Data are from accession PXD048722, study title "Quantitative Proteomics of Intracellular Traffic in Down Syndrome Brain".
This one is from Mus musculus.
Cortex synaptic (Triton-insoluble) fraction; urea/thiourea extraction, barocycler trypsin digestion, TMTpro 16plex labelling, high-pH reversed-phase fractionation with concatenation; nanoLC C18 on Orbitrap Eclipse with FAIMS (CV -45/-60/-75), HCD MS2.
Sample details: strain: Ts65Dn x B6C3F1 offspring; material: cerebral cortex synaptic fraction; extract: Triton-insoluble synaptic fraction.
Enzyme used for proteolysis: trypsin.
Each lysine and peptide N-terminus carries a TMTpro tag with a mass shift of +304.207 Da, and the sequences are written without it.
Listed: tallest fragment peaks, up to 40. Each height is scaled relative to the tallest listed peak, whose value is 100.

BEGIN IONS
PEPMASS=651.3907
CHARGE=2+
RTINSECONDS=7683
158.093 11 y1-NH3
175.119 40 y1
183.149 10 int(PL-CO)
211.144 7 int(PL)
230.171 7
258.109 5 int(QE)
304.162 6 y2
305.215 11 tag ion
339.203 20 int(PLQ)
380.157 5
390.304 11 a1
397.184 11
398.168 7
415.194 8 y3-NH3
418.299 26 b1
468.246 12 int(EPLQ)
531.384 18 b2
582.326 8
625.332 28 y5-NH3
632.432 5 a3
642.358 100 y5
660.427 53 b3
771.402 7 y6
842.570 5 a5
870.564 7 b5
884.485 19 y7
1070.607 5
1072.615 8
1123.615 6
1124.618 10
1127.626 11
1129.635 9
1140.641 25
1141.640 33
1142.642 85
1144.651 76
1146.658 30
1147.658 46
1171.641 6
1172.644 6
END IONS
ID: LLEPLQER 0.99
PTMs: only the fixed ones
Elemental formula: C52[13C]7H101N13[15N]2O17
Monoisotopic mass: 1300.7675 Da
Bonds covered: 6 of 7
Measured neutral mass: 1300.767 Da
Order taken from the database: P4-L5